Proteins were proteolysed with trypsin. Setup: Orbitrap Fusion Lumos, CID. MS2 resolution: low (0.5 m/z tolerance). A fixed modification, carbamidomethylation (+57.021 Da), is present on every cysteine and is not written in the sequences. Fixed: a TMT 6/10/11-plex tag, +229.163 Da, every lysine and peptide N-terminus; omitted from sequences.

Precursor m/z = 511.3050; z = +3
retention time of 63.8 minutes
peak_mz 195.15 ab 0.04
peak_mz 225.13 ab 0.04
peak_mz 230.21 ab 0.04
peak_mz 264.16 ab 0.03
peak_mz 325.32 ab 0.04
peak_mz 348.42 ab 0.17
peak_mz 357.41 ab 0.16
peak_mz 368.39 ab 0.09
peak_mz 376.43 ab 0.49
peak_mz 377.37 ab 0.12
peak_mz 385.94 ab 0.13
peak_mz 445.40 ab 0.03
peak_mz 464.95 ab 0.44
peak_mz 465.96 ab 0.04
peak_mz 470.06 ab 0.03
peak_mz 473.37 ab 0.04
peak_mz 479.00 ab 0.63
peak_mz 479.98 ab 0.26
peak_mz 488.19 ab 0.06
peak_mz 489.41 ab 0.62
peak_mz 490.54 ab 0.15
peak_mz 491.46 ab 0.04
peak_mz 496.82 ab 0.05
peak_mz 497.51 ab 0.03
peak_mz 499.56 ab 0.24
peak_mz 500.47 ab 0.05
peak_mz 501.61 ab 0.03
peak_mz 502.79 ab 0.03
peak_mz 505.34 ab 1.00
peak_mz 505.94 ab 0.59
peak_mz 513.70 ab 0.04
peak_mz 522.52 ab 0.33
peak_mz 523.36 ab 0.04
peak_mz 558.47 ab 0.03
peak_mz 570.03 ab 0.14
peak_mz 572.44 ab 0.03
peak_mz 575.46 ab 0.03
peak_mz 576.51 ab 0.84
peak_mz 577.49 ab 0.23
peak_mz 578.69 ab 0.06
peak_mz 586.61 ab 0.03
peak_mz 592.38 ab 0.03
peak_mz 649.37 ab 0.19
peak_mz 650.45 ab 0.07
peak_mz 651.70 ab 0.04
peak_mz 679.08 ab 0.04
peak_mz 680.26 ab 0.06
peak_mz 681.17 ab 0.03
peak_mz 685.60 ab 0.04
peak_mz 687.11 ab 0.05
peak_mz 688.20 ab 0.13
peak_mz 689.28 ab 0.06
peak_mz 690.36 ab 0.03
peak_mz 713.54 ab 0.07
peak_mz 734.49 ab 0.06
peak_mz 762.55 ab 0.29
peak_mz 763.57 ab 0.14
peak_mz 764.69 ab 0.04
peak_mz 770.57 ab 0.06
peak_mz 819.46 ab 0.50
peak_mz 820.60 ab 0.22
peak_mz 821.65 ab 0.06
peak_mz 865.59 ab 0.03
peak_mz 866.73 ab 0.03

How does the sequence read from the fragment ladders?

Precursor (3+) at m/z 511.3050: neutral mass 1530.893 Da.

y series, reading in from the C-terminus, initial value water plus a proton (19.018):
y1 376.43: +357.41 = K(+229.16)
y2 489.41: +112.98 = L/I
y3 576.51: +87.10 = S
y4 713.54: +137.03 = H
y5 770.57: +57.03 = G
Spacing between the final y ion and MH+: 761.33 = an unread stretch

b ladder, starting at 1.007 for a proton, read from the N-terminus:
b2 445.40: +444.39 = tentatively N + T, or Q + S, after taking off the terminal +229.16, order unknown
b3 592.38: +146.98 = F
b4 649.37: +56.99 = G
b5 762.55: +113.18 = L/I
b6 819.46: +56.91 = G

Putting the steps together: [444.39 Da]FGLGHSLK. This is not a full sequence. L = Leu or Ile.

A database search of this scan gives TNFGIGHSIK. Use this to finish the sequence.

444.39 = (tmt)-TN (calculated 444.254)
The peptide's calculated mass is 1530.892 Da.

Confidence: firm, 99%
Annotation:
m/z 376.43: y1
m/z 489.41: y2
m/z 576.51: y3
m/z 713.54: y4
m/z 770.57: y5
m/z 385.94: y5^2
m/z 445.40: b2
m/z 592.38: b3
m/z 649.37: b4
m/z 762.55: b5
m/z 819.46: b6
m/z 479.00: b7^2
m/z 522.52: b8^2
m/z 558.47: y3-18
m/z 570.03: b9-18^2
m/z 357.41: y4^2 or y8-18^3
m/z 505.34: precursor-18^3
m/z 377.37: y1 M+1
m/z 490.54: y2 M+1
m/z 577.49: y3 M+1
m/z 650.45: b4 M+1
m/z 763.57: b5 M+1
m/z 820.60: b6 M+1